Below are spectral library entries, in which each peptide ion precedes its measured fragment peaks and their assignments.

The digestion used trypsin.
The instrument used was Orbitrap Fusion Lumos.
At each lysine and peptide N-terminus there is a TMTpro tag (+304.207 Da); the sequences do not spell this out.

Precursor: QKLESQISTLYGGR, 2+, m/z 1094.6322
226.811	17	?
226.827	44	?
230.170	14	?
289.161	12	y3
305.214	10	whole tag
404.283	19	?
433.273	15	b1
452.224	13	y4
532.341	14	?
695.406	11	?
696.409	17	?
753.385	11	y7
761.958	9	b8++
782.436	20	?
783.438	36	?
803.474	11	b9-H2O++
812.481	10	b9++
865.582	14	b2
869.022	9	b10++
878.499	19	y13++
953.543	8	?
963.525	16	?
978.663	9	b3
981.539	37	?
1066.628	21	?
1076.616	15	?
1081.559	32	y10
1085.626	25	parent-H2O++
1086.119	42	parent-NH3++
1107.706	15	b4
1210.608	12	y11
1322.789	9	b6
1323.686	17	y12
1755.982	13	y13
1956.074	10	?
1959.090	12	?
2010.097	11	?
2027.121	100	?
2030.129	85	?
2033.133	64	?
Reliability: confident, 99%

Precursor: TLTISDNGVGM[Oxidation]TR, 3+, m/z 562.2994
175.119	17	y1
226.818	40	?
259.140	7	y2-NH3
276.166	8	y2
301.695	10	?
305.214	9	whole tag
344.238	7	?
376.252	6	?
388.250	7	?
406.261	28	b1
416.224	35	y4-CH4SO
428.178	7	?
434.258	7	?
451.320	23	?
467.224	7	?
480.222	53	y4
491.351	6	a2
501.336	8	b2-H2O
515.291	12	y5-CH4SO
519.345	49	b2
521.282	12	?
572.312	30	y6-CH4SO
576.365	13	?
579.291	12	y5
602.381	63	b3-H2O
620.392	100	b3
636.314	21	y6
686.353	21	y7-CH4SO
705.481	7	a4
706.388	8	?
733.477	15	b4
763.419	7	?
784.357	8	?
801.384	16	y8-CH4SO
871.385	18	?
888.411	22	y9-CH4SO
935.390	9	y9-NH3
935.539	9	b6
952.415	10	y9
963.503	6	?
Reliability: confident, 99%

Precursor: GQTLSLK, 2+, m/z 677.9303
226.813	12	?
226.831	11	?
230.170	14	?
232.176	4	?
233.180	11	?
305.214	10	whole tag
362.236	11	b1
388.288	4	?
451.320	40	y1
462.299	6	a2
490.294	21	b2
547.313	3	?
563.346	5	a3
564.404	20	y2
573.330	4	b3-H2O
591.341	27	b3
651.436	42	y3
655.919	3	?
668.924	5	parent-H2O++
669.418	7	parent-NH3++
686.412	6	b4-H2O
704.426	33	b4
763.460	5	a5
764.521	13	y4
773.448	7	b5-H2O
791.457	29	b5
865.567	17	y5
876.542	6	a6
886.529	13	b6-H2O
904.542	23	b6
922.555	8	?
993.624	4	y6
1050.645	13	?
1122.682	10	?
1125.689	10	?
1176.693	11	?
1193.718	100	?
1196.727	65	?
1199.732	55	?
1224.717	3	?
Reliability: confident, 99%